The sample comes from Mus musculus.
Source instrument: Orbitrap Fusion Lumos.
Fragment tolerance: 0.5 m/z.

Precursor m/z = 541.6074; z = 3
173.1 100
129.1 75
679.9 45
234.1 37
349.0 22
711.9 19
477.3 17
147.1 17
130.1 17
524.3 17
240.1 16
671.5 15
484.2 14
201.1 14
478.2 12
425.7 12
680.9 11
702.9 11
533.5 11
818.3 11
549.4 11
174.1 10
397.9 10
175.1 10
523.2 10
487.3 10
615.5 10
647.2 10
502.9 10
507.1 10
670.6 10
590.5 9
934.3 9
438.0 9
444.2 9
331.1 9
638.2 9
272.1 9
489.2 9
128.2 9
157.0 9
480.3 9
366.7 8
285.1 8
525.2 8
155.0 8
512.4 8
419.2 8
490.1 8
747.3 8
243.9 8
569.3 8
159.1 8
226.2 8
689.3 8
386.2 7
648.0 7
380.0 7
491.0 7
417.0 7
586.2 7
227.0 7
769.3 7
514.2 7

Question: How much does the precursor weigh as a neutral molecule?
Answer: Applying (m/z − 1.00728) × 3 yields 1621.800 Da.

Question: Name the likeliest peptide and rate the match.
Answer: TVEM[Oxidation]RDGEVIKDSK (confidence 99%)

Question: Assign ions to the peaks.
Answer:
173.1 a2
129.1 y1-H2O
234.1 y2
349.0 y3
711.9 y12^2+
477.3 y4 or b4
147.1 y1
201.1 b2
818.3 y7
647.2 y11^2+
590.5 y5
934.3 b8
331.1 y3-H2O or y9^3+
638.2 b11^2+ or y11-H2O^2+
689.3 y6

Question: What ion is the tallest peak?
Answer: The peak at m/z 173.1 is the ion a2, which here means the first 2 residues (TV), charge 1+, minus CO.

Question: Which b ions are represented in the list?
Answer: b2 and b8.

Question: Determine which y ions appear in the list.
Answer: y1, y2, y3, y5, y6, y7, y11 and y12.

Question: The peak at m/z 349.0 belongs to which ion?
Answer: The ion observed at m/z 349.0 is y3. It represents the last 3 residues (DSK), charge 1+.